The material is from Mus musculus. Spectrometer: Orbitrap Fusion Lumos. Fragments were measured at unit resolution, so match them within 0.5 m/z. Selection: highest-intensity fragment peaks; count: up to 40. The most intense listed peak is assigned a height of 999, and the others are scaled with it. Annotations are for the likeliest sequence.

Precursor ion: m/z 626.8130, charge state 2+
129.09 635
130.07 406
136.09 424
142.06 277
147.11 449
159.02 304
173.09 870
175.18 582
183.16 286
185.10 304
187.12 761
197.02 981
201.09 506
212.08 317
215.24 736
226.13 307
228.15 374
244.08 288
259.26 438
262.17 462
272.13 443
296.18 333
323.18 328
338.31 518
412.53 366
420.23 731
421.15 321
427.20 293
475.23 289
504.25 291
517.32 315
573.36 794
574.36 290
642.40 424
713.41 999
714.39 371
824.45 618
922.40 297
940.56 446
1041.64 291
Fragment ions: y1 +K at 147.11, y2 +D at 262.17, y5 +PTL at 573.36, b2 +IT at 215.24, y1-18 at 129.09, y2-18 at 244.08, y6-98 at 642.40, y7-98 at 713.41, y8-17 at 922.40, y9-98 at 940.56, y10-98 at 1041.64, b3-18 at 296.18, a2 at 187.12, y5 isotope at 574.36, y7-98 isotope at 714.39
Sequences that fit:
- ITVQAS(ph)PTLDK (98%)
PTMs: phosphorylation on S6
Formula: C51H90N13O21P
Error: +0.2 ppm
Bond coverage: 4 of 10